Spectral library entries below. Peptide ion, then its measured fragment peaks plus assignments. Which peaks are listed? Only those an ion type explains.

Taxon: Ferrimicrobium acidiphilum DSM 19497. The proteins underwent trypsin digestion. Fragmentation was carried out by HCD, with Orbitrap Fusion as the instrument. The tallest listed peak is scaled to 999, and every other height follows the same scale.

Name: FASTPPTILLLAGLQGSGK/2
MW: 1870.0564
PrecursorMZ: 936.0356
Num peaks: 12
219.113 35 b2
389.182 70 b4-H2O
407.198 29 b4
646.351 55 y7
717.389 70 y8
732.944 999 y15(2+)
830.477 81 y9
927.026 31 parent-H2O(2+)
943.565 61 y10
1056.646 126 y11
1367.830 122 y14
1464.879 378 y15
Conf.: firm, 99%

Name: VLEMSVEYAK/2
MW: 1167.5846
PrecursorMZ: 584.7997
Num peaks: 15
129.102 20 y1-H2O
136.075 42 Y immonium
147.113 26 y1
185.164 426 a2
213.159 225 b2
243.133 54 internal LE
342.199 72 b3
381.215 72 y3
510.257 87 y4
609.330 54 y5
696.358 238 y6
827.399 366 y7
938.429 151 y8-H2O
956.440 999 y8
1069.523 182 y9
Conf.: firm, 99%